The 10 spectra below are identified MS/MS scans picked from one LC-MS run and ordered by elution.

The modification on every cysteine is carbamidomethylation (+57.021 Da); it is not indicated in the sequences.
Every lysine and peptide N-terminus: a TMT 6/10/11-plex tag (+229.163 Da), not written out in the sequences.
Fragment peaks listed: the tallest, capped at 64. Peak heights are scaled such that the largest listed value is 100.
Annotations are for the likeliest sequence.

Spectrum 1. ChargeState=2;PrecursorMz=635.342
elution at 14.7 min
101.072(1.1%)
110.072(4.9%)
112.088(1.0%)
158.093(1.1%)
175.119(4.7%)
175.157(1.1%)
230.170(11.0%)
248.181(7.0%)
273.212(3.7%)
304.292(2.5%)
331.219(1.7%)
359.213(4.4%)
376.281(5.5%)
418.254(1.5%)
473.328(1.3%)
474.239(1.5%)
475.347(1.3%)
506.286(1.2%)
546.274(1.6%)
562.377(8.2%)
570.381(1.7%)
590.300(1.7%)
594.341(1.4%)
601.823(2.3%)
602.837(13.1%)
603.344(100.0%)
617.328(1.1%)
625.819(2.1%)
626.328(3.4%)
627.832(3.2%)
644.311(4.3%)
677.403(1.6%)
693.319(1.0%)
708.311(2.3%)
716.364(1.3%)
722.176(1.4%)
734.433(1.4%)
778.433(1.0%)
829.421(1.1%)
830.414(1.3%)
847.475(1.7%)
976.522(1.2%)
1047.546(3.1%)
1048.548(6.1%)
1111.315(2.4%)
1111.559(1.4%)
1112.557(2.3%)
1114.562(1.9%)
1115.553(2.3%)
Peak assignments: y1+ +K 376.281, y2+ +V 475.347, y3+ +S 562.377, y4+ +D 677.403, b1+ +E 359.213, b4+ +SM[Oxidation]D 708.311, y6-CH4SO+ 847.475, b4-CH4SO+ 644.311, b6-CH4SO+ 830.414, a1+ 331.219, a2+ 418.254, parent-CH4SO++ 603.344, parent-H2O++ 626.328, cleaved tag 230.170
Sequence: ESM[Oxidation]DSVK
Assignment confidence: 0.90

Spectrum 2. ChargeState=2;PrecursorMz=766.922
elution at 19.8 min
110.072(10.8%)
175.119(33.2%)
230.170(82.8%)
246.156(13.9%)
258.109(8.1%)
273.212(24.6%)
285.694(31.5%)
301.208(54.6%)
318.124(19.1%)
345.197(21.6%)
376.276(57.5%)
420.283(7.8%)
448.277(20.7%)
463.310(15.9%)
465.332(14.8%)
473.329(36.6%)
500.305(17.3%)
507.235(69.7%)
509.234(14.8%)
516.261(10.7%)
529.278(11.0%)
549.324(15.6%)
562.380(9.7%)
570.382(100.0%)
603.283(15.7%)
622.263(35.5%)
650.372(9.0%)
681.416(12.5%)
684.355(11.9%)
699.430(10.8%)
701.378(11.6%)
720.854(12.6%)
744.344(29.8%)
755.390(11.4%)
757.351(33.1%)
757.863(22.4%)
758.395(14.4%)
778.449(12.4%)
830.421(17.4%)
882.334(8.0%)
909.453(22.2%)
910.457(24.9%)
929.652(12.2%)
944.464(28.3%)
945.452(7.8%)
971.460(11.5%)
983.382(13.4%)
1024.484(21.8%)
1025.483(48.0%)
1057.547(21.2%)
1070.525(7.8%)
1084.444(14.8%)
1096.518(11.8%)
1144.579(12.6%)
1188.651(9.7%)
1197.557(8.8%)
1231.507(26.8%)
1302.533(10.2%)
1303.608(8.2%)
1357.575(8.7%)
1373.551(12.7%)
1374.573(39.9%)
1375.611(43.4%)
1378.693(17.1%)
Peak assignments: y1+ +K 376.276, y2+ +S 463.310, y3+ +V 562.380, y5+ +SE 778.449, y11+ 1188.651, b1+ +D 345.197, b4+ +GGG 516.261, b6+ +PA 684.355, b7+ +A 755.390, b9+ +SE 971.460, b10+ +V 1070.525, parent-NH3++ 758.395, cleaved tag 230.170
Sequence: DGGGPAASEVSK
Assignment confidence: 0.90
Likely co-fragmented peptide: AAQSNENLSNSQQEPPK (3+), giving y2+ 473.329, b3+ 500.305, y3+ 570.382, b5+ 701.378, b6+ 830.421, b7+ 944.464, b8+ 1057.547, b9+ 1144.579

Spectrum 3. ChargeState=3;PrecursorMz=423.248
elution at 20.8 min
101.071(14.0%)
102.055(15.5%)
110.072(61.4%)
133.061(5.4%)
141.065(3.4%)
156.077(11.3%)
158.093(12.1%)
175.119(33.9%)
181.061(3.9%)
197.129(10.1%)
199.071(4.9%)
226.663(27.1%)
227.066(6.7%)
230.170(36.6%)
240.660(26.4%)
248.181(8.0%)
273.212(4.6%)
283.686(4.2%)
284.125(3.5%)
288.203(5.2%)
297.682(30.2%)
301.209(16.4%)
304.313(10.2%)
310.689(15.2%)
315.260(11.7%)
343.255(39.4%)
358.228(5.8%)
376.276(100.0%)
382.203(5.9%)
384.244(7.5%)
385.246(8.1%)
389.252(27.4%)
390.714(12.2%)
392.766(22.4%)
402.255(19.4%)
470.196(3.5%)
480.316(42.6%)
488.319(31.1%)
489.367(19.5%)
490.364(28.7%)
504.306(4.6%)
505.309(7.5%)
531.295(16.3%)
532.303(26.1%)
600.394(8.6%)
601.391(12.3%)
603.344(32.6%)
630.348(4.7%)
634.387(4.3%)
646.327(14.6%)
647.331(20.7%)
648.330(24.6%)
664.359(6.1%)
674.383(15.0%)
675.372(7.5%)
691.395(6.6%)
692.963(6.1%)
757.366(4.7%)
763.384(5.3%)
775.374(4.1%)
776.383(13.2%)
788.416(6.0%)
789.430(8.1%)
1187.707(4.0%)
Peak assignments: y1+ +R 175.119, y2+ +L 288.203, y3+ +T 389.252, y4+ +V 488.319, y5+ +D 603.344, y6+ +A 674.383, b1+ +I 343.255, b2+ +H 480.316, b2++ 240.660, b3++ +N 297.682, b5++ +AD 390.714, y1-NH3+ 158.093, b5-NH3++ 382.203, a1+ 315.260, Imm-H 110.072, cleaved tag 230.170
Sequence: IHNADVTLR
Assignment confidence: 0.99

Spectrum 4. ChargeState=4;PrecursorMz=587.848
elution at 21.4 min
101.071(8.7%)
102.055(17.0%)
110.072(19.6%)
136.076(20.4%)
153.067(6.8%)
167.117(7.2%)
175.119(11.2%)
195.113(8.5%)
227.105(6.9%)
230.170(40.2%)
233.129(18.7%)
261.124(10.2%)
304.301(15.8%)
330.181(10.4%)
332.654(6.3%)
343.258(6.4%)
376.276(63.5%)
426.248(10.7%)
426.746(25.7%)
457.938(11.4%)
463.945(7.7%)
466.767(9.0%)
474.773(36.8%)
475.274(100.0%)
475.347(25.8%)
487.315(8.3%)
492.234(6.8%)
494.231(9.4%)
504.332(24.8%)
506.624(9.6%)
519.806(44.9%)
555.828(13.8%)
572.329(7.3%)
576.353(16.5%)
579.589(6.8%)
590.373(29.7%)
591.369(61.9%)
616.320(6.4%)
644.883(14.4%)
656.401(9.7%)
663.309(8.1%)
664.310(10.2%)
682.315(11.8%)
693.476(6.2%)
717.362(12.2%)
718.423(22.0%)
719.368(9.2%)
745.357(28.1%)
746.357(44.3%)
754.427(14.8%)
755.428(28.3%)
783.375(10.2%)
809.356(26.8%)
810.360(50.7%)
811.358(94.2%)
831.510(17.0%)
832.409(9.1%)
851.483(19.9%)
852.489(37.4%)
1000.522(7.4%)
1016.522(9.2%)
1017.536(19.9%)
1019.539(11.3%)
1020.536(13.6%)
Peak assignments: y1+ +K 376.276, y2+ +V 475.347, y3+ +D 590.373, y4+ +Q 718.423, y5+ +L 831.510, b5++ 519.806, b6++ +I 576.353, b7++ +H 644.883, b8+++ +T 463.945, b9+++ +Q 506.624, Imm-Q 101.071, Imm-H 110.072, cleaved tag 230.170
Sequence: KAHQDIHTQLQDVK
Assignment confidence: 0.99
Likely co-fragmented peptide: M[Oxidation]DSTEPPYSQK (3+), giving b2+ 492.234, y2+ 504.332, y3+ 591.369, y4+ 754.427, b5+ 809.356, y5+ 851.483

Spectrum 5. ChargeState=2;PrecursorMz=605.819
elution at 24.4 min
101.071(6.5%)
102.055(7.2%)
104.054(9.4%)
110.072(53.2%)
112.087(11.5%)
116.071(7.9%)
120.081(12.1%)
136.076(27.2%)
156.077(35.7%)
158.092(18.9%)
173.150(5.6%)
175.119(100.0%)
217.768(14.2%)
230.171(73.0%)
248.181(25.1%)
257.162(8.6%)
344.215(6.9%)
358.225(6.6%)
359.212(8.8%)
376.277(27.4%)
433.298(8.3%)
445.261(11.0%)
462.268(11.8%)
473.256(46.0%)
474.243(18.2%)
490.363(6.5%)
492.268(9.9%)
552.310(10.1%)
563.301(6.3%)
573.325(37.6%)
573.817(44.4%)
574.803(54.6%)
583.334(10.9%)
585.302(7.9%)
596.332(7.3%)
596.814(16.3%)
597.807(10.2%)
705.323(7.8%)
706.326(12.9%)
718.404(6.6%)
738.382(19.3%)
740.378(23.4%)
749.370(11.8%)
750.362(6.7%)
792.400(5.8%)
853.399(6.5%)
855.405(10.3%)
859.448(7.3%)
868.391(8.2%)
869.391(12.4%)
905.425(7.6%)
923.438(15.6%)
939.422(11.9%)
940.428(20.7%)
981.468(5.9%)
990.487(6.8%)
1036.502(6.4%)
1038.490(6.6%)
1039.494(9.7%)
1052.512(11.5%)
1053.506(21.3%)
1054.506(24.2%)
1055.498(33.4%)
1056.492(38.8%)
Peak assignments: y1+ +R 175.119, y4+ +SSI 462.268, y6+ +FE 738.382, y7+ +D 853.399, b1+ +Q 358.225, b2+ +D 473.256, b4+ +FE 749.370, b6+ +SS 923.438, b7+ +I 1036.502, y1-NH3+ 158.092, b6-H2O+ 905.425, a2+ 445.261, parent-H2O++ 596.814, Imm-Q 101.071, Imm-E 102.055, Imm-R-NH3 112.087, Imm-F 120.081, cleaved tag 230.171
Sequence: QDFESSIR
Assignment confidence: 0.99

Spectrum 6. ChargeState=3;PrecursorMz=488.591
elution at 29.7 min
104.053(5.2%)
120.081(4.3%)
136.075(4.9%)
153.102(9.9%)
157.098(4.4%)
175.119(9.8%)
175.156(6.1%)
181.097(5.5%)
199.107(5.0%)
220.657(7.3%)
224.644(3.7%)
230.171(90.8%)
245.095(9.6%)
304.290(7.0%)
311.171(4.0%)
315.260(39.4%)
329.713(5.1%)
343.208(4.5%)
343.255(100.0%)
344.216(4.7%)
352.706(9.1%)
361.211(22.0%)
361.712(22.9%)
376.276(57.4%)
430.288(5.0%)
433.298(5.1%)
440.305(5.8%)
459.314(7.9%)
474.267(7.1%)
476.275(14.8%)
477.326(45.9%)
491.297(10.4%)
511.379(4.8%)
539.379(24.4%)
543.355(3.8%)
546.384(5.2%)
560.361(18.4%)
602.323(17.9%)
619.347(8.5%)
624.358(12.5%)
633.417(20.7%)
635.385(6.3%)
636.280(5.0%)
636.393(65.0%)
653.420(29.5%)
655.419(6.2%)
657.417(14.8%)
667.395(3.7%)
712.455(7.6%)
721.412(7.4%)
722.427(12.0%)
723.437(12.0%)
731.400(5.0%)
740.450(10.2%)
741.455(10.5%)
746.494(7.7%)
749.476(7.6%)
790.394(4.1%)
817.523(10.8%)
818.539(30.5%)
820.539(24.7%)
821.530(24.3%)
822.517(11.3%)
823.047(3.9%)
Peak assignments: y1+ +R 175.119, y4+ +GLE 474.267, y6+ +GA 602.323, y8+ +GM 790.394, b2+ +M[Oxidation]V 476.275, b5+ +PTG 731.400, b5-CH4SO+ 667.395, Imm-M 104.053, cleaved tag 230.171
Sequence: M[Oxidation]VPTGMGAGLER
Assignment confidence: 0.90

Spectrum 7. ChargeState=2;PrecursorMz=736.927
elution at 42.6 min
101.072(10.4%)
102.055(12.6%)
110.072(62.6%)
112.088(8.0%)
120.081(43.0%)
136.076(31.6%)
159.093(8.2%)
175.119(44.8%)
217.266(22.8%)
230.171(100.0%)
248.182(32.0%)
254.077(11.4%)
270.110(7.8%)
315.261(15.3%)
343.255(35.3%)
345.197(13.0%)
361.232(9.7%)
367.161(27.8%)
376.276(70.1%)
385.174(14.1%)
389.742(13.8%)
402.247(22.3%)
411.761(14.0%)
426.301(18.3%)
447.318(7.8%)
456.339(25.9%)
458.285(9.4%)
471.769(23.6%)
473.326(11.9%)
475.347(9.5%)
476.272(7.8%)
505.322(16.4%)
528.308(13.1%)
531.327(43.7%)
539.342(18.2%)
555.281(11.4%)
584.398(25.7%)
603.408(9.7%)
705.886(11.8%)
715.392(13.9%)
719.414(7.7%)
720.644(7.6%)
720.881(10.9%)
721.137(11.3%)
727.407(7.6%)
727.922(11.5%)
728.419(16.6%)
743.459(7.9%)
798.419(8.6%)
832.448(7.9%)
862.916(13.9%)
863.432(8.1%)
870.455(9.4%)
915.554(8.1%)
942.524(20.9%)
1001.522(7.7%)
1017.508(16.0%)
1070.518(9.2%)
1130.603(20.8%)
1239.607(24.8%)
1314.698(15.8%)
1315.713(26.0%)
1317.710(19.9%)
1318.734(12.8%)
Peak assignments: y1+ +R 175.119, y5+ 531.327, y8+ +SHD 870.455, y9+ +F 1017.508, y10+ +L 1130.603, b1+ +L 343.255, b2+ +L 456.339, b3+ +F 603.408, b6+ +SHD 942.524, b6++ 471.769, b7++ +L 528.308, a1+ 315.261, parent-H2O++ 727.922, parent-NH3++ 728.419, Imm-H 110.072, Imm-R-NH3 112.088, Imm-F 120.081, cleaved tag 230.171
Sequence: LLFSHDLVSGR
Assignment confidence: 0.98

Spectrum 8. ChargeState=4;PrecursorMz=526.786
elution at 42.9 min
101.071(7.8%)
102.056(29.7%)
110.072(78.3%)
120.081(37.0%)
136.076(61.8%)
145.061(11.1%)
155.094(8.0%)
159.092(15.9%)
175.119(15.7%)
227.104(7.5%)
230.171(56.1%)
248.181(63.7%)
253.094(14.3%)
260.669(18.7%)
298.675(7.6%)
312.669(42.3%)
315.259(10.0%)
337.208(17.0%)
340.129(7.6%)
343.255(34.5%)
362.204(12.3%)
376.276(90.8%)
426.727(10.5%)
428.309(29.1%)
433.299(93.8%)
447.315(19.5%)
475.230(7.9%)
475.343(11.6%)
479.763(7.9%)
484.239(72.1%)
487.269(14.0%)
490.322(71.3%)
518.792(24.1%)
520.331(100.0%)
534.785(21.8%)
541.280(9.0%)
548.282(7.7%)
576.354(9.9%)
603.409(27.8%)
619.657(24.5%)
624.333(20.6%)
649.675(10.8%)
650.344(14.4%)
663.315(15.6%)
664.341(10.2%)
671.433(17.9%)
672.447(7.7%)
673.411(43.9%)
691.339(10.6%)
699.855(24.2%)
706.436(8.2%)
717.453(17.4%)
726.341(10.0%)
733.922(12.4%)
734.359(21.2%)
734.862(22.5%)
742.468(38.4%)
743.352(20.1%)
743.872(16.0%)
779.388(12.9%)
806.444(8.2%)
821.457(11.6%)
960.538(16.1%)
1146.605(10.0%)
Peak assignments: y1+ +K 376.276, y2+ +G 433.299, y3+ +S 520.331, y3++ 260.669, y5+ +SV 706.436, y6+ +D 821.457, y7++ +H 479.763, b1+ +I 343.255, b2+ +F 490.322, b3+ +I 603.409, b4+ +N 717.453, b6+ +NE 960.538, b9++ +WHD 699.855, b9-NH3++ 691.339, b10-NH3++ 734.862, a1+ 315.259, int(SG) 145.061, int(HD) 253.094, int(HDS) 340.129, Imm-E 102.056, Imm-H 110.072, Imm-F 120.081, Imm-W 159.092, cleaved tag 230.171
Sequence: IFINNEWHDSVSGK
Assignment confidence: 0.99

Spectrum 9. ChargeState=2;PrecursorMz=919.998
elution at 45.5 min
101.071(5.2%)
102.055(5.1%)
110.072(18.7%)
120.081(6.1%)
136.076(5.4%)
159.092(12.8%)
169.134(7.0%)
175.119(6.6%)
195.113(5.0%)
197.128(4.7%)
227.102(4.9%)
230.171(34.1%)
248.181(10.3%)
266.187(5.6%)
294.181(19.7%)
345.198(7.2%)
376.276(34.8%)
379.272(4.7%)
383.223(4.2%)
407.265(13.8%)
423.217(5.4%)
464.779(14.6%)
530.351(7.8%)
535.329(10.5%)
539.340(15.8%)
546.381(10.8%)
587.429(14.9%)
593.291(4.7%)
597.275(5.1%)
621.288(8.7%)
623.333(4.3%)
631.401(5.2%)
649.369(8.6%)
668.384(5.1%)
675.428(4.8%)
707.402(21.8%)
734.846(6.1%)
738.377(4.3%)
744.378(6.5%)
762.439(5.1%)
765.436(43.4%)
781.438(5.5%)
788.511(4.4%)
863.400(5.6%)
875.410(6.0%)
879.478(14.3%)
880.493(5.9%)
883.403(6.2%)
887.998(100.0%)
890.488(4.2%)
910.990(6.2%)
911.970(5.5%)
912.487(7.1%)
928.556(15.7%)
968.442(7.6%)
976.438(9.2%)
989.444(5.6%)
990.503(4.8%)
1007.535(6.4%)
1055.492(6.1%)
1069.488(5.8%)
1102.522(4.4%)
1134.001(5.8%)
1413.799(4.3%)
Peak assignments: y1+ +K 376.276, y3+ +GL 546.381, y4+ +E 675.428, y5+ +L 788.511, b1+ +D 345.198, parent-CH4SO++ 887.998, parent-H2O++ 910.990, Imm-E 102.055, cleaved tag 230.171
Sequence: DSTM[Oxidation]EEILEGLK
Assignment confidence: 0.90

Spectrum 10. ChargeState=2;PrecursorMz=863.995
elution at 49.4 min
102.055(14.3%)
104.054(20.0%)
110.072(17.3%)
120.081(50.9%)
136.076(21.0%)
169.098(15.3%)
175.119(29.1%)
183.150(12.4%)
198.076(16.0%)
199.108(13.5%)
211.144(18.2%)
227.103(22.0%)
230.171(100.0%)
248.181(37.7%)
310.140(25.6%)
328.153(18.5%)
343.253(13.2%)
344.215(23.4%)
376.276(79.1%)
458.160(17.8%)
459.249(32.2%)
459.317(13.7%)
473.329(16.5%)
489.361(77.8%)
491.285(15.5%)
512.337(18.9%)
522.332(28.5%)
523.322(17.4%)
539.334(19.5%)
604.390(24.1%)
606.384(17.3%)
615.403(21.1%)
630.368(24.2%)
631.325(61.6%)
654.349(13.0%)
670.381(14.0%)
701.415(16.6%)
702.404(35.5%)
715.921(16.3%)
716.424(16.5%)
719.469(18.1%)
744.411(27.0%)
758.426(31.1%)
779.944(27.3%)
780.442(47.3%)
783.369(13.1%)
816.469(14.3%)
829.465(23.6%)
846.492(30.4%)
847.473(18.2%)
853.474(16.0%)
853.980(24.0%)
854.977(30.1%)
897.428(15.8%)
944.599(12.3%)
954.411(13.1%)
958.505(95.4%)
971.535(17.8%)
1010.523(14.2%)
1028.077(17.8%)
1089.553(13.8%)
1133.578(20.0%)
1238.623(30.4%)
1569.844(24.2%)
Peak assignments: y1+ +K 376.276, y2+ +L 489.361, y3+ +D 604.390, y6+ +NLI 944.599, b1+ +N 344.215, b2+ +F 491.285, b3+ +Y 654.349, b5+ +EN 897.428, b6+ +L 1010.523, b8+ +ID 1238.623, parent-H2O++ 854.977, Imm-E 102.055, Imm-F 120.081, Imm-Y 136.076, cleaved tag 230.171
Sequence: NFYENLIDLK
Assignment confidence: 0.99

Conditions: Source species: Rattus norvegicus. Cleavage enzyme: trypsin. Precursors were fragmented using HCD; instrument: Q Exactive HF.